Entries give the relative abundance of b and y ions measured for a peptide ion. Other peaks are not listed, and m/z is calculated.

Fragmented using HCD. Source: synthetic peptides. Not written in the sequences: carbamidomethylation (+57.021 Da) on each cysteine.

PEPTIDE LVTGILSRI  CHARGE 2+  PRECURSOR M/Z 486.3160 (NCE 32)
  213.160 -> 190 "b2+"
  314.207 -> 30 "b3+"
  371.229 -> 40 "b4+"
  375.235 -> 120 "y3+"
  420.769 -> 50 "b8++"
  488.319 -> 250 "y4+"
  601.403 -> 100 "y5+"
  658.425 -> 210 "y6+"
  759.472 -> 1000 "y7+"
  858.541 -> 60 "y8+"

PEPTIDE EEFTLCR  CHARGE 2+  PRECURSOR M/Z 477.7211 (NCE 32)
  175.119 -> 220 "y1+"
  259.092 -> 170 "b2+"
  275.144 -> 30 "y4++"
  335.150 -> 550 "y2+"
  348.679 -> 30 "y5++"
  448.234 -> 770 "y3+"
  549.281 -> 1000 "y4+"
  696.350 -> 850 "y5+"
  825.392 -> 60 "y6+"

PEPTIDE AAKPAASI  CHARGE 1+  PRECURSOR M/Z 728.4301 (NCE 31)
  219.134 -> 30 "y2+"
  271.176 -> 40 "b3+"
  290.171 -> 80 "y3+"
  361.208 -> 20 "y4+"
  368.229 -> 150 "b4+"
  439.266 -> 90 "b5+"
  458.261 -> 1000 "y5+"
  510.303 -> 170 "b6+"
  586.356 -> 170 "y6+"
  597.336 -> 90 "b7+"

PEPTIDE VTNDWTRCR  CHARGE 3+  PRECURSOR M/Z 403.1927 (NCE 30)
  175.119 -> 80 "y1+"
  201.123 -> 260 "b2+"
  296.653 -> 20 "y4++"
  335.150 -> 30 "y2+"
  389.693 -> 380 "y5++"
  447.206 -> 60 "y6++"
  504.227 -> 430 "y7++"
  554.751 -> 1000 "y8++"

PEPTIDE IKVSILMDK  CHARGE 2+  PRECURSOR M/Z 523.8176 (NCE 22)
  147.113 -> 50 "y1+"
  242.186 -> 390 "b2+"
  262.140 -> 20 "y2+"
  341.255 -> 90 "b3+"
  393.180 -> 30 "y3+"
  428.287 -> 10 "b4+"
  467.276 -> 270 "y8++"
  506.264 -> 60 "y4+"
  541.371 -> 20 "b5+"
  619.348 -> 30 "y5+"
  654.455 -> 20 "b6+"
  706.380 -> 250 "y6+"
  785.495 -> 10 "b7+"
  805.449 -> 1000 "y7+"
  900.522 -> 40 "b8+"
  933.544 -> 40 "y8+"

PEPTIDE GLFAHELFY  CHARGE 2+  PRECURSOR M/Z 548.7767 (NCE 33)
  171.113 -> 70 "b2+"
  182.081 -> 1000 "y1+"
  318.181 -> 60 "b3+"
  329.150 -> 250 "y2+"
  389.218 -> 20 "b4+"
  526.277 -> 140 "b5+"
  655.320 -> 700 "b6+"
  708.335 -> 50 "y5+"
  768.404 -> 780 "b7+"
  779.372 -> 40 "y6+"
  915.472 -> 290 "b8+"
  926.441 -> 60 "y7+"